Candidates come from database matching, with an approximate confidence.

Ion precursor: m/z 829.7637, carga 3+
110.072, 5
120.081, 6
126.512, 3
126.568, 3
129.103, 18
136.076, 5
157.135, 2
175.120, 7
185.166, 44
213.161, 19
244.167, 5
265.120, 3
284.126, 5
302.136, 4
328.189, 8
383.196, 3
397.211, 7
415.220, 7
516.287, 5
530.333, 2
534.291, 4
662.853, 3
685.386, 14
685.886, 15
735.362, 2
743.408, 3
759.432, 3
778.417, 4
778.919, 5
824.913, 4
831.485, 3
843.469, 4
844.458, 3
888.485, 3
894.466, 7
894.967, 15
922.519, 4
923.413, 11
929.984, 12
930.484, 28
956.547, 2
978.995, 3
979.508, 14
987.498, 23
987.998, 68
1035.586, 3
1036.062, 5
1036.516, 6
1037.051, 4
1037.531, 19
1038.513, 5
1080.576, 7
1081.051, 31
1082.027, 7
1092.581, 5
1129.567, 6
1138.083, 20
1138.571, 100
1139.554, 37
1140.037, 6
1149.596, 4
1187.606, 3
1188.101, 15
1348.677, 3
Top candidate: IVDSVDAMTADWARLPSELLER, 0.99
Mods: none; Calculated mass: 2486.2475 Da; Mass error: +8.7 ppm; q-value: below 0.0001; Protein match: GMP synthase [glutamine-hydrolyzing] (guaA, Q72D86); Organism: Nitratidesulfovibrio vulgaris
Interpreted peaks: {"175.120": "y1", "185.166": "a2", "213.161": "b2", "284.126": "internal-VDS-H2O", "302.136": "internal-VDS", "328.189": "b3", "397.211": "b4-H2O", "415.220": "b4", "530.333": "y4", "685.386": "y11++", "685.886": "y11++ isotope", "778.417": "y13++", "778.919": "y13++ isotope", "843.469": "y7", "894.466": "y15++", "929.984": "y16++", "956.547": "y8", "987.498": "y17++", "1187.606": "y21++"}

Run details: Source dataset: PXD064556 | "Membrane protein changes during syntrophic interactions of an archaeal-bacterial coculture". The study covers Nitratidesulfovibrio vulgaris str. Hildenborough and Methanococcus maripaludis S2. Sample conditions: material: whole cells; medium: CCMA medium, anaerobic, 37 °C; time: stationary phase. Cleavage enzyme: trypsin. For these measurements the instrument was Orbitrap Exploris 480 and fragmentation was done by HCD.